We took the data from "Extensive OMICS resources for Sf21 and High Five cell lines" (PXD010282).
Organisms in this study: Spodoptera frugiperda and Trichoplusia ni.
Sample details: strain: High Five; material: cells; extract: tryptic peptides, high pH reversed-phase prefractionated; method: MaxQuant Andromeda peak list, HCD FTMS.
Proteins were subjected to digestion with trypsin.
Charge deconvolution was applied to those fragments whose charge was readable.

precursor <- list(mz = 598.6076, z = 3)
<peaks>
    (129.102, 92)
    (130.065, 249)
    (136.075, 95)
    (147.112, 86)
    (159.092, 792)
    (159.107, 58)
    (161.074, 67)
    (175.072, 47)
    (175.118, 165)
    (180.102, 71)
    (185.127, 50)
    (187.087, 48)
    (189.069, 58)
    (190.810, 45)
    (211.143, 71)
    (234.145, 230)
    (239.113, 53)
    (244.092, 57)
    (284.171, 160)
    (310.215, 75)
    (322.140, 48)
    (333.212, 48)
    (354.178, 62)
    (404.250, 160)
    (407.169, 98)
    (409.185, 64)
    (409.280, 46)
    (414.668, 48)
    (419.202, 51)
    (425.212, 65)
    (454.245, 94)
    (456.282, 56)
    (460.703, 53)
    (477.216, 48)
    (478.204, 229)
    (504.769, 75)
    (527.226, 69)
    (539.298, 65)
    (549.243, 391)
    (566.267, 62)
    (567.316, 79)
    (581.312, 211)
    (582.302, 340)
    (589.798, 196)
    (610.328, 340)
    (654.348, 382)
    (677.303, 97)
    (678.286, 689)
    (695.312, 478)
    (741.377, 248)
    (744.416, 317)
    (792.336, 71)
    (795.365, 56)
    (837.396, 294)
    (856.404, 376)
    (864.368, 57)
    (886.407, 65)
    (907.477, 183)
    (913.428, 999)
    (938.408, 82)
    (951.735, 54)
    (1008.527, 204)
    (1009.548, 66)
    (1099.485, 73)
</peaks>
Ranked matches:
#1 QGTHAAEWGN[Deamidated]SSYAVSK [secure]
PTMs: deamidation on N10
Calculated monoisotopic mass: 1792.8016 Da
Share of listed intensity explained: 59%
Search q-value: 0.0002
Peak identities: y1-H2O = 129.102 | imm(Y) = 136.075 | y1 = 147.112 | imm(W) = 159.092 | internal SS = 175.072 | y2 = 234.145 | b5-H2O(2+) = 239.113 | internal SYA = 322.140 | y3 = 333.212 | y4 = 404.250 | b4-NH3 = 407.169 | internal HAAE = 409.185 | b9-H2O(2+) = 460.703 | b5-H2O = 477.216 | b5-NH3 = 478.204 | b10(2+) = 527.226 | b6-NH3 = 549.243 | b6 = 566.267 | y5 = 567.316 | y6 = 654.348 | b7-H2O = 677.303 | b7-NH3 = 678.286 | b7 = 695.312 | y7 = 741.377 | y8 = 856.404 | b8-NH3 = 864.368 | y9 = 913.428 | b9 = 938.408